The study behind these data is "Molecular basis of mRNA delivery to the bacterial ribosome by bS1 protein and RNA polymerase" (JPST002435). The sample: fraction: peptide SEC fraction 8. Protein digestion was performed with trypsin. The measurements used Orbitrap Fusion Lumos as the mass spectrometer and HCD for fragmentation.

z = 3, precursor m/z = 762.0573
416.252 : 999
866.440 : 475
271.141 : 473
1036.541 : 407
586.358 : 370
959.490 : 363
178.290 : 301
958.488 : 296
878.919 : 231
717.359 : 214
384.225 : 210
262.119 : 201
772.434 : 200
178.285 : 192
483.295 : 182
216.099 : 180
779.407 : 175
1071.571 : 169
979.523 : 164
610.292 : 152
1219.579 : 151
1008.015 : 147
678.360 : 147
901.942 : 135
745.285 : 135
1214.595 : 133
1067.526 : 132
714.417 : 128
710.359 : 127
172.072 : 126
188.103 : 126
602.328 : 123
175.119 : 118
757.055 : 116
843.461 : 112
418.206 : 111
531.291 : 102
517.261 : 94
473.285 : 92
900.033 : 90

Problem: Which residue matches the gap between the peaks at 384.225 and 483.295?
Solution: The gap amounts to 99.070; the matching residue is valine (V) at residue mass 99.068.

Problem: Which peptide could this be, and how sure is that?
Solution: NGVLVFTGDYFLDEQGLPTAK
P(correct): 0.99

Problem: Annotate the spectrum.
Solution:
mz,ion
416.252,y4
586.358,y6
714.417,y7
843.461,y8
958.488,y9
1071.571,y10
172.072,b2
271.141,b3
384.225,b4
483.295,b5
Likely interfering peptide: FNVTTSAQSIEQLSTFLNER, charge 3, m/z 762.39; its peaks: y1 175.119, b2 262.119, y3 418.206, y4 531.291, y5 678.360, y6 779.407, y7 866.440, y8 979.523